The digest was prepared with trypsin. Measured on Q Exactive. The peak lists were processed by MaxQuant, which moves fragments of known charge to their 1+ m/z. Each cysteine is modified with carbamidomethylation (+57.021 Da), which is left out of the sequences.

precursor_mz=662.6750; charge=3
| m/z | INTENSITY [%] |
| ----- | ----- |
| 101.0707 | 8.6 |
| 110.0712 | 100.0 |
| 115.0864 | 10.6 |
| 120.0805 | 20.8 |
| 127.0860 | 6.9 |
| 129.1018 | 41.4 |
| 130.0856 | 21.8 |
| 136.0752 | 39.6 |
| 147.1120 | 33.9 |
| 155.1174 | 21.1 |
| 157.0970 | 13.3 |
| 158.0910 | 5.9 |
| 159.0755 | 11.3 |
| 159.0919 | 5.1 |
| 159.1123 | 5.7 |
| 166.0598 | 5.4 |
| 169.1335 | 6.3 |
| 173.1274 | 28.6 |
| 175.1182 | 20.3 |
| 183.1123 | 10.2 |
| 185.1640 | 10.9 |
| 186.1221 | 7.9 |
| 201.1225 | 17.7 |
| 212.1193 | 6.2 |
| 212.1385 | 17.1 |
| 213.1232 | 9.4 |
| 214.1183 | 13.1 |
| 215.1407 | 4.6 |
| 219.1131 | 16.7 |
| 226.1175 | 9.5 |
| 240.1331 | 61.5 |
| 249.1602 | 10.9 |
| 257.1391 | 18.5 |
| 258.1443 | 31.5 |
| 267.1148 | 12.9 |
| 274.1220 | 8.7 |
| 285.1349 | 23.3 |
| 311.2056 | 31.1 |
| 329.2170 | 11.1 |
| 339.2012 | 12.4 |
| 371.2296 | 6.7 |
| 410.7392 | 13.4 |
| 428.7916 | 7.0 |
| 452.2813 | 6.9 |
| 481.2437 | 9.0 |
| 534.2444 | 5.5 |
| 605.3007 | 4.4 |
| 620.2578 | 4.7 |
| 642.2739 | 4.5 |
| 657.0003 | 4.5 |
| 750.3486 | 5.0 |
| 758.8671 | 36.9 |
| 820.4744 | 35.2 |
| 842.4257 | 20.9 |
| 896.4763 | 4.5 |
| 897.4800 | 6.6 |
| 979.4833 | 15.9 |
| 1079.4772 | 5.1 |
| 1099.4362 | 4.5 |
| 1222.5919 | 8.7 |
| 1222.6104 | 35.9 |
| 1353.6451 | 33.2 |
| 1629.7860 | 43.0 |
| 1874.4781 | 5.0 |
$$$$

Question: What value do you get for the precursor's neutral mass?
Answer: It is 1985.003 Da, since (m/z − 1.00728) × 3 gives that value.

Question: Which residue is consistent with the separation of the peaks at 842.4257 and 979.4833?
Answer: The gap equals 137.0576 and corresponds to histidine (H), which has a residue mass of 137.0589.

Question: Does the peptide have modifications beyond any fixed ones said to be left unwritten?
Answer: Nope.

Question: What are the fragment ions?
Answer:
  147.11 y1 +K
  842.43 y8
  979.48 y9 +H
  1222.61 y12 +GSV
  1353.65 y13 +M
  758.87 y14(2+) +Y
  1629.79 y15 +I
  157.10 b2 +VG
  258.14 b3 +T
  130.09 y1-17
  201.12 y4-17(2+)
  481.24 y9-18(2+)
  750.35 y14-17(2+)
  240.13 b3-18
  339.20 b4-18
  452.28 b5-18
  129.10 a2
  657.00 parent-17(3+)
  159.08 int GT
  371.23 int GTVI
  110.07 Imm-H
  136.08 Imm-Y

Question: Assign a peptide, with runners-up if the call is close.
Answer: VGTVIYMGSVHSHEASALK
Confidence: secure

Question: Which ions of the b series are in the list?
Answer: b2 and b3.

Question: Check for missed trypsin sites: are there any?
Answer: The peptide contains none.

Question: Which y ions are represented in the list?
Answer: y1, y8, y9, y12, y13, y14 and y15.

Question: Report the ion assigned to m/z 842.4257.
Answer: m/z 842.4257: y8, the last 8 residues (SHEASALK), charge 1+.